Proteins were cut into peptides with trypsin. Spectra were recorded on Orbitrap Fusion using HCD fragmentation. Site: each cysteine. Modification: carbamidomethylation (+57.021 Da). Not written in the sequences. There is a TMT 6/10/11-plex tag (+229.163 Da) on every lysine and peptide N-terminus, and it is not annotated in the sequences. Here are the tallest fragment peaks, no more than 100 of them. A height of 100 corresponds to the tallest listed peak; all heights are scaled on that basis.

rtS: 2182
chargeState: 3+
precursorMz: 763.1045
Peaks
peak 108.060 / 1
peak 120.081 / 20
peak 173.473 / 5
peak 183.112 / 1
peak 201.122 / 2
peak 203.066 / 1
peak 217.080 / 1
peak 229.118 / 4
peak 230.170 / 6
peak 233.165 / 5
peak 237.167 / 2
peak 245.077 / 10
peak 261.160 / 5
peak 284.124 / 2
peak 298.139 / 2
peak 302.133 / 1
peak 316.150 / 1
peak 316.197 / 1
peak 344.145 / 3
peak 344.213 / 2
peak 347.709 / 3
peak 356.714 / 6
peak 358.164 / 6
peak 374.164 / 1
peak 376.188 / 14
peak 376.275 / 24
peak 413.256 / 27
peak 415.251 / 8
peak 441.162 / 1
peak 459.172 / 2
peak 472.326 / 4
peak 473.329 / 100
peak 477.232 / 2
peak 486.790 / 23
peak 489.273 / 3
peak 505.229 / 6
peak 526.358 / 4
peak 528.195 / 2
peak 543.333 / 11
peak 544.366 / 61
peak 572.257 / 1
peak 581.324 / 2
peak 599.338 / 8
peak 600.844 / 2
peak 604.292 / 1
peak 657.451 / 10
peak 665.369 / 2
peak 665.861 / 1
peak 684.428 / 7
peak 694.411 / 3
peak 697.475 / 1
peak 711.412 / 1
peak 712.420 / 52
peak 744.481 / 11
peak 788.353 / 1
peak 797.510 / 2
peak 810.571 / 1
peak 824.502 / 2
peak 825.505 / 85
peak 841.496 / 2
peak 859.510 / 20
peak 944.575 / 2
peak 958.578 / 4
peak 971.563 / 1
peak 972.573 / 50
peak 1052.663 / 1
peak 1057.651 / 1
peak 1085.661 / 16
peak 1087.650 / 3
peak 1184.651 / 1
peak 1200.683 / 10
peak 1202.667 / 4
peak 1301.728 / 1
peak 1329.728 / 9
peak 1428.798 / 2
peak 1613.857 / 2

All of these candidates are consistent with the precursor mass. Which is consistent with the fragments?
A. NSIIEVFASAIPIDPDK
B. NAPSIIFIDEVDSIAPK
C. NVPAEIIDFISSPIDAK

Candidate B, NAPSIIFIDEVDSIAPK. The number of matched b and y ions is 3 for A, 18 for B and 4 for C.

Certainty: confident, 99%
Peak labels: 120.081 imm. F; 183.112 internal SI-H2O; 201.122 internal SI; 203.066 internal DS; 217.080 internal DE-CO; 229.118 internal ID; 230.170 whole tag; 233.165 internal IF-CO; 237.167 y2++; 245.077 internal DE; 261.160 internal IF; 284.124 internal VDS-H2O; 298.139 internal DSI-H2O; 302.133 internal VDS; 316.150 internal DSI; 344.145 internal DEV; 344.213 b1+; 358.164 internal IDE; 376.188 internal FID; 376.275 y1+; 415.251 b2+; 459.172 internal DEVD; 473.329 y2+; 489.273 internal IFID; 505.229 internal FIDE; 526.358 y3-H2O+; 544.366 y3+; 581.324 b4-H2O+; 599.338 b4+; 657.451 y4+; 684.428 a5+; 694.411 b5-H2O+; 712.420 b5+; 744.481 y5+; 797.510 a6+; 825.505 b6+; 841.496 y6-H2O+; 859.510 y6+; 944.575 a7+; 958.578 y7+; 972.573 b7+; 1085.661 b8+; 1200.683 b9+; 1301.728 a10+; 1329.728 b10+; 1428.798 b11+